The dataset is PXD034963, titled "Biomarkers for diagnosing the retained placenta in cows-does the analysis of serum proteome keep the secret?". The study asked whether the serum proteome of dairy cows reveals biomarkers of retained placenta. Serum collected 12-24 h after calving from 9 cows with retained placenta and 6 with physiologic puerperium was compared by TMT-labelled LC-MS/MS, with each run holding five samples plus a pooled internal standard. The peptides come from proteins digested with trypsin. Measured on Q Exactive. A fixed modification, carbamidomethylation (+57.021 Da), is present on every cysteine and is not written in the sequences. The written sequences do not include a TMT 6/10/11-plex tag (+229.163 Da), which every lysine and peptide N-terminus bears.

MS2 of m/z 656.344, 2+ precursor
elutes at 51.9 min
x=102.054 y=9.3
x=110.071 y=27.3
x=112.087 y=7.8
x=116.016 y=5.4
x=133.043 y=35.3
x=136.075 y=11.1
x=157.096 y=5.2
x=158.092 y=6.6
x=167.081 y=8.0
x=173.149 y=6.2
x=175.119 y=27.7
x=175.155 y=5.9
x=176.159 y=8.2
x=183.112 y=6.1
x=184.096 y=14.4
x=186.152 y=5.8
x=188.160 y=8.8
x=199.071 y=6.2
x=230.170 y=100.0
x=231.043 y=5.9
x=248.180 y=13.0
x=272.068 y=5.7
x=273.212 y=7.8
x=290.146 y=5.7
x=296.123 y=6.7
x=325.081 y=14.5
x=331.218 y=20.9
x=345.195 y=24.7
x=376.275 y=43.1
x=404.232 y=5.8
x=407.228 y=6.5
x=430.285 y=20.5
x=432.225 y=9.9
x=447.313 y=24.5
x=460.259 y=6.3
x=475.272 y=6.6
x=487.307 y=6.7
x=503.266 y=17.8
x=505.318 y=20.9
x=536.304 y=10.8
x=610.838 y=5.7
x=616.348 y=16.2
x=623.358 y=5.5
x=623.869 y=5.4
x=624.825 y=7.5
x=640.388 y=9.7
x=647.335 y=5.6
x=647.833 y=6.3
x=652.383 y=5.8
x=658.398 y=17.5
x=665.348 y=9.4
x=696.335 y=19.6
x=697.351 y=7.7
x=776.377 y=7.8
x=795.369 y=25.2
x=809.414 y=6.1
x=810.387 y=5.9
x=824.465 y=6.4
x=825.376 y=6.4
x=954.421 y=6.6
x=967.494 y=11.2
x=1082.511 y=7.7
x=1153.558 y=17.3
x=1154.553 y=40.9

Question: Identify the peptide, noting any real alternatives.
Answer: DSALCCK
Reliability: secure

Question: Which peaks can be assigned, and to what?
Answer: 133.043 -> imm. C(cam); 230.170 -> whole tag; 345.195 -> b1; 376.275 -> y1; 404.232 -> a2; 432.225 -> b2; 475.272 -> a3; 503.266 -> b3; 536.304 -> y2; 616.348 -> b4; 647.335 -> parent-H2O++; 647.833 -> parent-NH3++; 696.335 -> y3; 776.377 -> b5; 809.414 -> y4; 967.494 -> y6

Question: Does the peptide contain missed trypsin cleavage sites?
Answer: No, none.

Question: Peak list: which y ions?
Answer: y1, y2, y3, y4 and y6.

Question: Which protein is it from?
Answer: Extracellular matrix protein 1 (ECM1, A0ABI0P3X9), residues 516 to 522.